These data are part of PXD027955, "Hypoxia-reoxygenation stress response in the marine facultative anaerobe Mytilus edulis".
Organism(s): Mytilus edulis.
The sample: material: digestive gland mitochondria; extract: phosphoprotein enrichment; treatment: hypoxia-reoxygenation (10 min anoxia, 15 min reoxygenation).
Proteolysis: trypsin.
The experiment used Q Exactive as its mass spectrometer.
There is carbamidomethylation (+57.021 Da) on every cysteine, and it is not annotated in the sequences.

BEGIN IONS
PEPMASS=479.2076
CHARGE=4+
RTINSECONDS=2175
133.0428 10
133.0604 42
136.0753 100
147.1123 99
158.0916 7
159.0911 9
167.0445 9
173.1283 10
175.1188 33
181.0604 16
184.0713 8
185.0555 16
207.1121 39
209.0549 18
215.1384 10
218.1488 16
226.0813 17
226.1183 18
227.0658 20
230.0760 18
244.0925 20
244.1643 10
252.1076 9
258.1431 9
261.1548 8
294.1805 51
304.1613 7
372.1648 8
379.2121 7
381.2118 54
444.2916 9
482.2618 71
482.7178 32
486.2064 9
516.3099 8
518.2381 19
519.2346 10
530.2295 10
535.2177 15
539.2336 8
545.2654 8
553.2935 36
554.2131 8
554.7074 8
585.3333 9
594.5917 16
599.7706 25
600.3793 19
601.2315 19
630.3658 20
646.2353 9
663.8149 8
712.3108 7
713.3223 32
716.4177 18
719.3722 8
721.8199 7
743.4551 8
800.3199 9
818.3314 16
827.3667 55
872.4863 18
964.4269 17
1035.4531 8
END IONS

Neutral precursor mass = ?
The value is 1912.801 Da, the product of (m/z − 1.00728) and 4.

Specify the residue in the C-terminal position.
It is lysine (K).

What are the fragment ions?
147.1123,y1
294.1805,y2
381.2118,y3
482.2618,y4
553.2935,y5
713.3223,y6
827.3667,y7
964.4269,y8
482.7178,y8^2+
1035.4531,y9
518.2381,y9^2+
599.7706,y10^2+
663.8149,y11^2+
519.2346,y13^3+
244.0925,b2
226.0813,b2-H2O
227.0658,b2-NH3
535.2177,b9-H2O^2+
230.0760,internal DN
252.1076,internal HN
372.1648,internal YAH
486.2064,internal YAHN
133.0428,imm. C(cam)
136.0753,imm. Y

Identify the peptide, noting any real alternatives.
DQDNDKYAHNCATSFK
Certainty: 99%